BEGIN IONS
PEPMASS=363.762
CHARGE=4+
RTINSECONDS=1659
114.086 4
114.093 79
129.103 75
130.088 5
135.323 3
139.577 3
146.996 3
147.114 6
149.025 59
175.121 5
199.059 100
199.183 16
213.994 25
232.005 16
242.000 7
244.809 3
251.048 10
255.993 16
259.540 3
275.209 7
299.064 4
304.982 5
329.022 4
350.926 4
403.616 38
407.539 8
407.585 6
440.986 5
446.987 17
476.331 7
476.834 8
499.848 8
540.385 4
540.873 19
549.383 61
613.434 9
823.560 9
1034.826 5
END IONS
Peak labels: 129.103 (y1-18), 130.088 (y1-17), 147.114 (y1), 199.183 (a2), 275.209 (y2), 446.987 (y11(3+)), 499.848 (y8(2+)), 540.873 (y9-17(2+)), 549.383 (y9(2+)), 613.434 (y10(2+))
Peptide call: ILKVIRKNLVKK, toss-up or ILKVIRKNIVKK, toss-up
The I/L forms fit the peaks equally well.
Neutral mass: 1451.019 Da

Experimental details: The sample is from Homo sapiens. The proteins were cleaved with trypsin. Fragmentation was done with HCD.